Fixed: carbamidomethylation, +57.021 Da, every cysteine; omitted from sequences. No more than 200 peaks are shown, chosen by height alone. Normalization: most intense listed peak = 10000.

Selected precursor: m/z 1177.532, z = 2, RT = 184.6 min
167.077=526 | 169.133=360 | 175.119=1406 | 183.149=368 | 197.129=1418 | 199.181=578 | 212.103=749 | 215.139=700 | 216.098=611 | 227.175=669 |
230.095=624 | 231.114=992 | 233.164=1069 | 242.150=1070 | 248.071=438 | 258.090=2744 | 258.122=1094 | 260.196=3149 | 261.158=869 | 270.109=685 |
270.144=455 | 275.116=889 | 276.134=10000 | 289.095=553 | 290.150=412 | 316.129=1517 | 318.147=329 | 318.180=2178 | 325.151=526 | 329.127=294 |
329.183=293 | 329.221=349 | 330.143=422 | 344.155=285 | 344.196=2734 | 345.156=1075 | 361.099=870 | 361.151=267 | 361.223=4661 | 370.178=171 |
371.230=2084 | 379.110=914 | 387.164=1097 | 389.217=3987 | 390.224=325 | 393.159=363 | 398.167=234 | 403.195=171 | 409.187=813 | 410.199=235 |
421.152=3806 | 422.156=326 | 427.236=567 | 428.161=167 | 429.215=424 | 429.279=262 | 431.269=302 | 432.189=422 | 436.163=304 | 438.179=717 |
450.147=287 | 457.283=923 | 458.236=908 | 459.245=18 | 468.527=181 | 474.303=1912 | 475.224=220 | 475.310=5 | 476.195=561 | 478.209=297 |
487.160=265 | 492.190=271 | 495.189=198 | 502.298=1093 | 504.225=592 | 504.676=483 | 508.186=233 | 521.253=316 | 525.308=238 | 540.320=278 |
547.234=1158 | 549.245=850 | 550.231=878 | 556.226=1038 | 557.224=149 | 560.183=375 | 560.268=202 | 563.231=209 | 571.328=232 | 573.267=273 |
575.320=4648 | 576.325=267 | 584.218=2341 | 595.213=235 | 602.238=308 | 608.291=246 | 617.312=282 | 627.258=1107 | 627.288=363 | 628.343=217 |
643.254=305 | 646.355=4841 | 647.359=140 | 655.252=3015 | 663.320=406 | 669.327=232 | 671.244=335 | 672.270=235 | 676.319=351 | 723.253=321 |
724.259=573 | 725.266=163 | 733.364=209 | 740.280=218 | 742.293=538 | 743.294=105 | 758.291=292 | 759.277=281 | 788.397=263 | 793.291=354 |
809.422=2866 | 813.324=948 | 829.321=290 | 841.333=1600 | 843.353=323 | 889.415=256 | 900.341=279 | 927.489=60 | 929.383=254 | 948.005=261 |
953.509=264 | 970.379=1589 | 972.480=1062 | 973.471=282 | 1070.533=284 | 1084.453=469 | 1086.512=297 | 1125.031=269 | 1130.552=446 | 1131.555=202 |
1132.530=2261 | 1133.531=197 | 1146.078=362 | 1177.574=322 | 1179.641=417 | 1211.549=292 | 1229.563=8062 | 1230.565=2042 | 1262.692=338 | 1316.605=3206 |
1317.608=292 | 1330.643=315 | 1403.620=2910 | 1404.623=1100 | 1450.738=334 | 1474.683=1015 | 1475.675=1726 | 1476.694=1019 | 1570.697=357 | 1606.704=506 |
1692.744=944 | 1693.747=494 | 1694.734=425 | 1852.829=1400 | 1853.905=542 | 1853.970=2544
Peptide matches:
1. AGFLLCSMASSPCYYAWELK [0.99]
Modifications: only the fixed ones
Formula: C107H156N24O30S3
Calculated mass: 2353.0581 Da
Explained intensity: 63%
Cleavages seen: 14 of 19
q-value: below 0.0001
Protein match: Peptidase_M16 domain-containing protein (A0A5K4FD16)
Location: 130-149
Taxon: Schistosoma mansoni
Precursor neutral mass: 2353.049 Da
Annotated peaks: 260.196 is y2+; 575.320 is y4+; 646.355 is y5+; 809.422 is y6+; 972.480 is y7+; 1132.530 is y8+; 1229.563 is y9+; 1316.605 is y10+; 1403.620 is y11+; 1474.683 is y12+; 1692.744 is y14+; 276.134 is b3+; 389.217 is b4+; 502.298 is b5+; 371.230 is y3-H2O+; 628.343 is y5-H2O+; 1211.549 is y9-H2O+; 258.122 is b3-H2O+; 361.223 is a4+; 474.303 is a5+; 199.181 is internal LL-CO; 227.175 is internal LL; 230.095 is internal PC-CO; 233.164 is internal FL-CO; 248.071 is internal CS; 258.090 is internal PC; 261.158 is internal FL; 316.129 is internal WE; 318.180 is internal GFL; 361.099 is internal CSM-H2O; 361.151 is internal LCS; 379.110 is internal CSM; 387.164 is internal AWE; 421.152 is internal PCY; 429.215 is internal WEL; 450.147 is internal CSMA; 492.190 is internal LCSM; 508.186 is internal SPCY; 550.231 is internal YAWE; 584.218 is internal PCYY; 655.252 is internal PCYYA; 841.333 is internal PCYYAW; 390.224 is b4+ isotope; 422.156 is internal PCY isotope; 475.310 is a5+ isotope; 576.325 is y4+ isotope; 647.359 is y5+ isotope; 1133.531 is y8+ isotope; 1230.565 is y9+ isotope; 1317.608 is y10+ isotope; 1404.623 is y11+ isotope; 1475.675 is y12+ isotope; 1693.747 is y14+ isotope

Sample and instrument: Taxonomy: Schistosoma mansoni. Sample details: material: male head; time: adult, 45 days after mouse infection; sex: male. Digestion was done with trypsin.